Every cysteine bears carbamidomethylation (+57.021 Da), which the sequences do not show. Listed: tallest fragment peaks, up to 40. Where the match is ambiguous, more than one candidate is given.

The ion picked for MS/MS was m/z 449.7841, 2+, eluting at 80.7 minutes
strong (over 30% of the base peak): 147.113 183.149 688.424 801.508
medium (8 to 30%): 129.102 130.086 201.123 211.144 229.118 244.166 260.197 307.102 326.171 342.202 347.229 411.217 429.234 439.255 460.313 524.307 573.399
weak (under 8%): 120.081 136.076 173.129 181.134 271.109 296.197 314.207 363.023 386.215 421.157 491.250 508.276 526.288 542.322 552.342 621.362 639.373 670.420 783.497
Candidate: PLDILSIK
ID confidence: near certain
Lower-ranked matches: none
Chemical formula: C42H75N9O12 | Monoisotopic mass: 897.5535 Da | Precursor mass error: +0.1 ppm | Termini: one end was not made by the enzyme
Peak assignments: a2+ 183.149, y6+ 688.424, y7+ 801.508, y1+ 147.113, b3+ 326.171, y1-H2O+ 129.102, y3+ 347.229, y1-NH3+ 130.086, b2+ 211.144, y5+ 573.399, y4+ 460.313, int LDI 342.202, int LD 229.118, y2+ 260.197, int DILS 429.234, b4+ 439.255, int LS 201.123, b6-H2O+ 621.362, b6+ 639.373, b5+ 552.342, int ILS-H2O 296.197, int ILS 314.207, y6-H2O+ 670.420, int LS-CO 173.129, y7-H2O+ 783.497

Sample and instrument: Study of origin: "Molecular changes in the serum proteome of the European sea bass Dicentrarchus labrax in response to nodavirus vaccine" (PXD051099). Sample: Dicentrarchus labrax. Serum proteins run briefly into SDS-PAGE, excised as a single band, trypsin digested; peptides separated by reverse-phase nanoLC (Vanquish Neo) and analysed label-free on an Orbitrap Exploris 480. Conditions of this sample: material: blood serum. Digestion was done with trypsin. Data were collected on Orbitrap Exploris 480.